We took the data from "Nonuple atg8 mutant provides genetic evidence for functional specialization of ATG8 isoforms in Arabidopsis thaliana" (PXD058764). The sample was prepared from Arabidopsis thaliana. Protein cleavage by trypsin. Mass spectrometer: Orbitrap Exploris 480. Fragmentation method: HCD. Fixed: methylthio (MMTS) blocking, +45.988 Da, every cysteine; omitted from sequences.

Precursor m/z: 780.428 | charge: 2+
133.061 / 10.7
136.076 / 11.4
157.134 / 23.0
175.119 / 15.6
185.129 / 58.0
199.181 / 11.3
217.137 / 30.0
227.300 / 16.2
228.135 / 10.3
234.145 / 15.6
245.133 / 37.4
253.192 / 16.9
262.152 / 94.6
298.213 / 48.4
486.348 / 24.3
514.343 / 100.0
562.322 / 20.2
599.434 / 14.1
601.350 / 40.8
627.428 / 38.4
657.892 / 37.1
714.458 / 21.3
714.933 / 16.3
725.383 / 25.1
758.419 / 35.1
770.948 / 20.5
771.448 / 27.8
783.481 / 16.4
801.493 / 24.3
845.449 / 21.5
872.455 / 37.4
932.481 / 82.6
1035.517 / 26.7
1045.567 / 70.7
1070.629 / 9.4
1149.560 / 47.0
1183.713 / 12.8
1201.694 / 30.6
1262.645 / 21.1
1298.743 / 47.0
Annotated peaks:
234.145  y2
562.322  y5
725.383  y6
872.455  y7
1035.517  y8
1149.560  y9
1262.645  y10
185.129  b2
298.213  b3
157.134  a2
136.076  imm Y
Potential peptides:
- LALLNYFYSQISK, 99%
PTMs: none
Calculated mass: 1558.8395 Da
Precursor neutral mass: 1558.841 Da
Residues whose order the peaks leave open: L1-A2, S9-I11, S12-K13